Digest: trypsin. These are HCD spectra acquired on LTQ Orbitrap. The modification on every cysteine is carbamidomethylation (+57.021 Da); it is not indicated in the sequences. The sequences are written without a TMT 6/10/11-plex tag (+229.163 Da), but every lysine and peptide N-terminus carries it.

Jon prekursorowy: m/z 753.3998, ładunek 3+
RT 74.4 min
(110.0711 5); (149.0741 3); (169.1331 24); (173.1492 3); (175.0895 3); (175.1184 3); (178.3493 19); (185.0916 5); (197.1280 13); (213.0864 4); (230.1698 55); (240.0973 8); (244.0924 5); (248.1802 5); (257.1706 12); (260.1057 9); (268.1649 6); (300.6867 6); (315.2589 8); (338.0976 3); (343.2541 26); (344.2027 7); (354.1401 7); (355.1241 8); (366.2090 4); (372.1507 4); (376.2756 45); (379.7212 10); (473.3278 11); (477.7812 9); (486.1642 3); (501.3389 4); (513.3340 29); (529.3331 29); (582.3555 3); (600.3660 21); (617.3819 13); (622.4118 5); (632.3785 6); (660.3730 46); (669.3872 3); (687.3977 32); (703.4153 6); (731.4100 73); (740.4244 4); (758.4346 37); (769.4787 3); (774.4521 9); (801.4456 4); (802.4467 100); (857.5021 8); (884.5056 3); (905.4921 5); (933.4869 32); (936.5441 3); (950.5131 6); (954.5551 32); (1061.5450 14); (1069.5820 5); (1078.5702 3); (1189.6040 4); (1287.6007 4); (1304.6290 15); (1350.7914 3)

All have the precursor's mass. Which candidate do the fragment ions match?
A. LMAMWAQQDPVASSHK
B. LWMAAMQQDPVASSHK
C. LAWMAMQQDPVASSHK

LWMAAMQQDPVASSHK, candidate B.

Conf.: 0.99
Annotated peaks: immonium H = 110.0711; int. PV-CO = 169.1331; int. DP-CO = 185.0916; int. PV = 197.1280; int. DP = 213.0864; tag ion = 230.1698; int. QD = 244.0924; y2++ = 257.1706; int. MQ = 260.1057; int. PVA = 268.1649; y3++ = 300.6867; a1 = 315.2589; b1 = 343.2541; y4++ = 344.2027; int. QQD = 372.1507; y1 = 376.2756; y5++ = 379.7212; y7++ = 477.7812; a2 = 501.3389; y2 = 513.3340; b2 = 529.3331; y3-H2O = 582.3555; y3 = 600.3660; a3 = 632.3785; b3 = 660.3730; y4-H2O = 669.3872; y4 = 687.3977; a4 = 703.4153; b4 = 731.4100; y5-H2O = 740.4244; y5 = 758.4346; a5 = 774.4521; b5 = 802.4467; y6 = 857.5021; a6 = 905.4921; b6 = 933.4869; y7-H2O = 936.5441; y7 = 954.5551; b7 = 1061.5450; y8 = 1069.5820; b8 = 1189.6040; b9-NH3 = 1287.6007; b9 = 1304.6290